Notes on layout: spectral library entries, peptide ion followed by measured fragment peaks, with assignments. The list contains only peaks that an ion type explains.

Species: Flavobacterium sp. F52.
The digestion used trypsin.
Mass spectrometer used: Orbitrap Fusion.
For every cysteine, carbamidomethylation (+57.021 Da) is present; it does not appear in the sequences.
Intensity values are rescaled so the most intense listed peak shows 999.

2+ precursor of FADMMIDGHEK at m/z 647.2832
247.075 61 int(DM)
310.112 59 int(DGH)
334.139 565 b3
378.117 48 int(DMM)
413.214 73 y3
465.178 50 b4
470.234 340 y4
480.717 62 y8^2
538.230 113 y9^2
567.248 57 y5-H2O
573.750 180 y10^2
585.260 625 y5
596.218 62 b5
680.337 86 y6-H2O
698.344 913 y6
829.382 999 y7
960.421 435 y8
1075.453 603 y9
1146.498 140 y10
Confidence: confident, 99%